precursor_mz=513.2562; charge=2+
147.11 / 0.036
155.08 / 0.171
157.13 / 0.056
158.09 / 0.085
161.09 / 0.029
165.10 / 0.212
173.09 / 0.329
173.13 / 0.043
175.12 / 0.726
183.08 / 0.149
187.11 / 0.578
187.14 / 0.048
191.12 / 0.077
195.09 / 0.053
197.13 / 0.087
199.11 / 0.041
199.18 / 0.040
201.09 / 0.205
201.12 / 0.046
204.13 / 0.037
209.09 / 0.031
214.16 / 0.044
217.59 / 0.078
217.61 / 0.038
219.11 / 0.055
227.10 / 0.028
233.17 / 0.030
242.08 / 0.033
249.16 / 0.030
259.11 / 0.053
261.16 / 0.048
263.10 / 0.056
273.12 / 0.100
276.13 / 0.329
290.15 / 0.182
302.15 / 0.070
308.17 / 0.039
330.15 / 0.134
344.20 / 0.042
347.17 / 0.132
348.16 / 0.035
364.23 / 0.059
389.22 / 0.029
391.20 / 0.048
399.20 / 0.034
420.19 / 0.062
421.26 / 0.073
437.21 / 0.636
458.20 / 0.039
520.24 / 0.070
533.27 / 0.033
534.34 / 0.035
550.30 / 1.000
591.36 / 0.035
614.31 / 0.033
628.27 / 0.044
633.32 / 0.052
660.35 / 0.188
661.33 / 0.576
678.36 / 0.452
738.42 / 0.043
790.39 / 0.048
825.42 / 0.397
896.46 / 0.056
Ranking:
1) EAFQLFDR (99%)
Calculated monoisotopic mass: 1024.4978 Da
Mass error: +0.1 ppm
Cleavages seen: 7 of 7
Annotated peaks:
mz,ion
175.12,y1+
290.15,y2+
437.21,y3+
550.30,y4+
678.36,y5+
825.42,y6+
896.46,y7+
201.09,b2+
158.09,y1-NH3+
273.12,y2-NH3+
420.19,y3-NH3+
533.27,y4-NH3+
660.35,y5-H2O+
661.33,y5-NH3+
183.08,b2-H2O+
330.15,b3-H2O+
458.20,b4-H2O+
173.09,a2+
191.12,AF-CO internal
219.11,AF internal
233.17,LF-CO internal
261.16,LF internal
263.10,FD internal
276.13,FQ internal
347.17,AFQ internal
389.22,FQL internal

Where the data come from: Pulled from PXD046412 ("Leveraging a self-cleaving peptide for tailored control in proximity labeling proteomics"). organism=Homo sapiens. The study tests a T2A self-cleaving peptide and a non-cleavable mutant as matched controls for TurboID proximity labeling, so that the protein of interest is present in both experimental and control setups. It is applied to find interactors of the glucocorticoid receptor and the SARS-CoV-2 nucleocapsid and NSP7 proteins in doxycycline-inducible human cells. Recorded for this sample: material: cells; extract: streptavidin pull-down of biotinylated proteins. Peptides were produced with trypsin as the protease. Note that the instrument was Q Exactive HF. The peak lists were processed by MaxQuant, which moves fragments of known charge to their 1+ m/z.